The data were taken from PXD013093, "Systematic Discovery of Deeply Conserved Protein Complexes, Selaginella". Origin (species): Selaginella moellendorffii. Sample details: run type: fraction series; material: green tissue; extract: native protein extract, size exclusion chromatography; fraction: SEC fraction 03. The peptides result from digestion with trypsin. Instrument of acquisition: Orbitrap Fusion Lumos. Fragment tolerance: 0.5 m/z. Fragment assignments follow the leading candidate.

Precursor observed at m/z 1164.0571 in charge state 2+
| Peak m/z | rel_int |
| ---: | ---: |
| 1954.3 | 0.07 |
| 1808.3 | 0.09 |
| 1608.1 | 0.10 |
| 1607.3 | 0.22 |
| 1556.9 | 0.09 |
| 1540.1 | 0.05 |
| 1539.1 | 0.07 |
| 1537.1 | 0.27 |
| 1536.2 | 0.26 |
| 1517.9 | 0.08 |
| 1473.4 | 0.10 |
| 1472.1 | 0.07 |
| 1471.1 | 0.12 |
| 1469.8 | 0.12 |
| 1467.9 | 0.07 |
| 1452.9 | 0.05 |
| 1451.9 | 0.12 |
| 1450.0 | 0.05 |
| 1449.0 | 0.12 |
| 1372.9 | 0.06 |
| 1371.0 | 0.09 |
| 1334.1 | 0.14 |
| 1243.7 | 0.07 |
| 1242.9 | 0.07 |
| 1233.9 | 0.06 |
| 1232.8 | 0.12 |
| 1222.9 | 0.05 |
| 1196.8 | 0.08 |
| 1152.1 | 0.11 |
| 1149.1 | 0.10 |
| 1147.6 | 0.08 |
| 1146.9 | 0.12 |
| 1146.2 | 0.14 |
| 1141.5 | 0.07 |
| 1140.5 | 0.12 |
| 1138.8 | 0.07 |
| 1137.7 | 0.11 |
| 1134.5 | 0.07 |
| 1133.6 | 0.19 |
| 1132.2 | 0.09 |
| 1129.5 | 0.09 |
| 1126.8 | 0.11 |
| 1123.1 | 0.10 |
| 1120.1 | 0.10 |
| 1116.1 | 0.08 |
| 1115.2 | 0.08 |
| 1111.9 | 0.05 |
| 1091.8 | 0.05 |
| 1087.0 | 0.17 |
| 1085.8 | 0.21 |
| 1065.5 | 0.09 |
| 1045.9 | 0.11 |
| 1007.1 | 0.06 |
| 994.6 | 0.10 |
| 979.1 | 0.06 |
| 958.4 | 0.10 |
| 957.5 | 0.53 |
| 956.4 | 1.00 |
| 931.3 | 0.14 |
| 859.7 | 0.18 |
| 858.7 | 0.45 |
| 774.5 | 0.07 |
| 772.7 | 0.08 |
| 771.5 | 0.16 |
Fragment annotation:
771.5	y7
858.7	y8
1085.8	y11
1232.8	y12
1334.1	y13
1449.0	y14
1536.2	y15
994.6	b11
1242.9	b13
1371.0	b15
1469.8	b16
1556.9	b17
1517.9	y15-H2O
1111.9	y23-H2O++
774.5	b9-H2O
1451.9	b16-H2O
772.7	y7 iso1
859.7	y8 iso1
1087.0	y11 iso1
1233.9	y12 iso1
1243.7	b13 iso1
1450.0	y14 iso1
1452.9	b16-H2O iso1
1537.1	y15 iso1
Peptide matches:
- SSGM[Oxidation]AASLASDTFGAVSPLADLDK (confidence 0.90)
PTMs: oxidation on M4; Monoisotopic mass: 2326.0999 Da; Bonds covered: 8 of 23; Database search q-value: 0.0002; Source protein: Peroxin/Ferlin domain-containing protein (SELMODRAFT_447723, D8T1T1); Protein positions: 3186-3209; Stretches of unproven order: S1-A9, G14-A15, P18-K24